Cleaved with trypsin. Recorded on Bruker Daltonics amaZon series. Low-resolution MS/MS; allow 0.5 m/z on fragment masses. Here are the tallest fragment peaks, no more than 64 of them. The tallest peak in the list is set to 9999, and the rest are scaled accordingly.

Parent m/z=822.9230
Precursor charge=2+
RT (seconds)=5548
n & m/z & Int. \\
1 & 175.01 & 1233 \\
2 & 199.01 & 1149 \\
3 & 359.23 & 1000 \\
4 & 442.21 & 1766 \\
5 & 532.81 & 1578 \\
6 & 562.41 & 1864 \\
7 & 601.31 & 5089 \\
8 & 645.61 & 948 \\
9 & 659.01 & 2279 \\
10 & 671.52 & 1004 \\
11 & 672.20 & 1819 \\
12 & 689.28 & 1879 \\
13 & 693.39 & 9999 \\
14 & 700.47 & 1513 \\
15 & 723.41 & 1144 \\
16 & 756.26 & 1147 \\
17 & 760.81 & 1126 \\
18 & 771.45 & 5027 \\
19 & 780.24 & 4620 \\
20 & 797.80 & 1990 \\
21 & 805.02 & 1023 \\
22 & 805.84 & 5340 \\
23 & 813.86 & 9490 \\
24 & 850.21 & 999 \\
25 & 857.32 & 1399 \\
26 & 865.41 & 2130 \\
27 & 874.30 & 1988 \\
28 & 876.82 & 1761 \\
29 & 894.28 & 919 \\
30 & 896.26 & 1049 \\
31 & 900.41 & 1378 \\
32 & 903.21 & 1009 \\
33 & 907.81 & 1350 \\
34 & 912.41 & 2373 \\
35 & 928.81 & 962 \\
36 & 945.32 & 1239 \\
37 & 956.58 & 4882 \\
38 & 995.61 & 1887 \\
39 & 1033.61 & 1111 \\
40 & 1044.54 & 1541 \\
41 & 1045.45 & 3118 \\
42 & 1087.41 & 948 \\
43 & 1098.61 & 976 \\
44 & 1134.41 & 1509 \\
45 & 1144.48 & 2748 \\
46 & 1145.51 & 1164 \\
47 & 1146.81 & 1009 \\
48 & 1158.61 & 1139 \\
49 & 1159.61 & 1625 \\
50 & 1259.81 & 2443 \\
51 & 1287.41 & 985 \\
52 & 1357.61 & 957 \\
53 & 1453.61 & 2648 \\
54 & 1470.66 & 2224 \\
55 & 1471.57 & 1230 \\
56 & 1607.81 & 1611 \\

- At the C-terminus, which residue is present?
  Arginine (R)

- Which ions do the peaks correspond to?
  175.01 [y1], 359.23 [y3], 601.31 [y5], 700.47 [y6], 771.45 [y7], 956.58 [y9], 1087.41 [y10], 1144.48 [y11], 693.39 [y13²⁺], 689.28 [b6], 874.30 [b8], 945.32 [b9], 1044.54 [b10], 1158.61 [b11], 1357.61 [b13], 1470.66 [b14], 672.20 [b6-NH3], 857.32 [b8-NH3], 1453.61 [b14-NH3], 813.86 [precursor-H2O²⁺], 1145.51 [y11 M+1], 1471.57 [b14 M+1]

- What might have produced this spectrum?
  MQQLGMGQAVNQALR
Certainty: 0.99

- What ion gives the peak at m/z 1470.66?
  The peak at m/z 1470.66 is the ion b14, which here means the first 14 residues (MQQLGMGQAVNQAL), charge 1+.